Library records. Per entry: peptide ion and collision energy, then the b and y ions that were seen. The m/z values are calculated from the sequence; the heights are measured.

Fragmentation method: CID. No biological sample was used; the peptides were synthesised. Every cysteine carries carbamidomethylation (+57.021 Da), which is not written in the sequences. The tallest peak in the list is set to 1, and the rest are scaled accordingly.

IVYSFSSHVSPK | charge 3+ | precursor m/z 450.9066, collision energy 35
<peaks>
x=569.780 y=1.00 y10 2+
x=213.160 y=0.10 b2
x=567.325 y=0.06 y5
x=619.314 y=0.05 y11 2+
x=488.248 y=0.02 y9 2+
x=444.732 y=0.01 y8 2+
x=331.198 y=0.01 y3
x=430.266 y=0.01 y4
x=371.198 y=0.01 y7 2+
x=376.223 y=0.01 b3
x=610.324 y=0.01 b5
x=463.255 y=0.01 b4
x=554.277 y=0.01 b10 2+
x=654.357 y=0.01 y6
x=244.166 y=0.01 y2
x=741.389 y=0.01 y7
x=888.457 y=0.01 y8
x=327.682 y=0.01 y6 2+
x=602.803 y=0.01 b11 2+
x=461.227 y=0.01 b8 2+
x=284.166 y=0.01 y5 2+
x=975.489 y=0.01 y9
x=147.113 y=0.01 y1
x=697.356 y=0.01 b6
x=166.102 y=0.01 y3 2+
x=1107.547 y=0.01 b10
</peaks>

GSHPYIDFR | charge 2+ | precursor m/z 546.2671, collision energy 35
<peaks>
x=322.187 y=1.00 y2
x=770.347 y=0.99 b7
x=810.414 y=0.62 y6
x=474.240 y=0.24 y7 2+
x=282.120 y=0.14 b3
x=713.362 y=0.03 y5
x=655.320 y=0.03 b6
x=405.711 y=0.03 y6 2+
x=437.214 y=0.02 y3
x=190.090 y=0.01 b4 2+
x=175.119 y=0.01 y1
x=917.415 y=0.01 b8
x=517.756 y=0.01 y8 2+
x=379.172 y=0.01 b4
x=947.473 y=0.01 y7
x=550.298 y=0.01 y4
x=542.236 y=0.01 b5
x=459.211 y=0.01 b8 2+
x=328.164 y=0.01 b6 2+
x=357.184 y=0.01 y5 2+
x=385.677 y=0.01 b7 2+
</peaks>

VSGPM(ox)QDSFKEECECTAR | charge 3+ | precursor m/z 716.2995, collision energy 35
<peaks>
x=980.895 y=1.00 y16 2+
x=766.311 y=0.32 y12 2+
x=708.798 y=0.28 y11 2+
x=952.385 y=0.28 y15 2+
x=830.341 y=0.25 y13 2+
x=796.308 y=0.24 y6
x=636.277 y=0.17 y5
x=591.748 y=0.14 y9 2+
x=903.858 y=0.13 y14 2+
x=665.282 y=0.12 y10 2+
x=1054.393 y=0.10 y8
x=925.350 y=0.10 y7
x=676.295 y=0.10 b12 2+
x=507.234 y=0.09 y4
x=731.303 y=0.06 b7
x=398.657 y=0.06 y6 2+
x=488.217 y=0.05 b5
x=616.276 y=0.04 b6
x=347.204 y=0.03 y3
x=965.403 y=0.03 b9
x=527.700 y=0.03 y8 2+
x=463.179 y=0.03 y7 2+
x=611.774 y=0.03 b11 2+
x=986.890 y=0.02 b17 2+
x=818.335 y=0.02 b8
x=254.121 y=0.02 y4 2+
x=246.156 y=0.01 y2
x=900.847 y=0.01 b15 2+
x=547.253 y=0.01 b10 2+
x=820.832 y=0.01 b14 2+
x=1093.498 y=0.01 b10
x=756.311 y=0.01 b13 2+
x=341.182 y=0.01 b4
x=318.642 y=0.01 y5 2+
x=1222.541 y=0.01 b11
x=244.129 y=0.01 b3
x=1182.488 y=0.01 y9
x=1416.588 y=0.01 y11
x=1329.556 y=0.01 y10
x=1351.583 y=0.01 b12
</peaks>

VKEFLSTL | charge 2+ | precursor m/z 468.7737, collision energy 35
<peaks>
x=617.366 y=1.00 b5
x=320.182 y=0.38 y3
x=709.377 y=0.37 y6
x=805.445 y=0.36 b7
x=433.266 y=0.27 y4
x=704.398 y=0.26 b6
x=504.282 y=0.26 b4
x=228.171 y=0.21 b2
x=233.150 y=0.21 y2
x=837.472 y=0.10 y7
x=357.213 y=0.09 b3
x=580.334 y=0.08 y5
x=403.226 y=0.07 b7 2+
x=309.186 y=0.02 b5 2+
x=132.102 y=0.01 y1
</peaks>

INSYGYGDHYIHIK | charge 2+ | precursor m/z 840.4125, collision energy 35
<peaks>
x=767.360 y=1.00 b13 2+
x=726.849 y=0.99 y12 2+
x=710.818 y=0.93 b12 2+
x=982.510 y=0.83 y8
x=810.462 y=0.79 y6
x=1202.595 y=0.71 y10
x=1283.569 y=0.57 b11
x=783.870 y=0.47 y13 2+
x=683.333 y=0.41 y11 2+
x=397.256 y=0.34 y3
x=673.403 y=0.28 y5
x=1145.574 y=0.27 y9
x=1420.628 y=0.26 b12
x=1170.485 y=0.24 b10
x=510.340 y=0.20 y4
x=1007.422 y=0.19 b9
x=601.801 y=0.19 y10 2+
x=870.363 y=0.17 b8
x=1452.691 y=0.15 y12
x=1365.659 y=0.14 y11
x=925.489 y=0.13 y7
x=698.314 y=0.07 b6
x=1533.712 y=0.07 b13
x=260.197 y=0.06 y2
x=315.166 y=0.06 b3
x=573.291 y=0.03 y9 2+
x=535.251 y=0.03 b5
x=755.336 y=0.03 b7
x=478.230 y=0.03 b4
x=642.288 y=0.01 b11 2+
x=463.248 y=0.01 y7 2+
x=504.215 y=0.01 b9 2+
x=1566.734 y=0.01 y13
</peaks>

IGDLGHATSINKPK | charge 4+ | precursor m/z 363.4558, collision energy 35
<peaks>
x=427.570 y=1.00 y12 3+
x=526.796 y=0.59 y10 2+
x=583.338 y=0.55 y11 2+
x=486.303 y=0.41 y4
x=426.714 y=0.17 b9 2+
x=429.756 y=0.15 y8 2+
x=171.113 y=0.09 b2
x=244.166 y=0.09 y2
x=498.285 y=0.09 y9 2+
x=286.140 y=0.08 b3
x=343.713 y=0.07 y6 2+
x=332.526 y=0.07 y9 3+
x=332.674 y=0.07 b7 2+
x=297.156 y=0.07 b6 2+
x=351.533 y=0.06 y10 3+
x=243.655 y=0.05 y4 2+
x=372.261 y=0.05 y3
x=300.197 y=0.04 y5 2+
x=599.388 y=0.04 y5
x=394.237 y=0.03 y7 2+
x=446.577 y=0.03 y13 3+
x=686.420 y=0.03 y6
x=229.478 y=0.02 y6 3+
x=483.256 y=0.02 b10 2+
x=286.840 y=0.02 y8 3+
x=147.113 y=0.02 y1
x=852.421 y=0.02 b9
x=399.224 y=0.02 b4
x=456.245 y=0.01 b5
x=403.219 y=0.01 b12 3+
x=540.278 y=0.01 b11 2+
x=640.852 y=0.01 y12 2+
x=664.341 y=0.01 b7
x=787.467 y=0.01 y7
x=669.362 y=0.01 y13 2+
x=604.325 y=0.01 b12 2+
x=858.504 y=0.01 y8
x=186.634 y=0.01 y3 2+
x=200.467 y=0.01 y5 3+
x=593.304 y=0.01 b6
x=965.505 y=0.01 b10
x=263.161 y=0.01 y7 3+
x=765.389 y=0.01 b8
x=1079.548 y=0.01 b11
</peaks>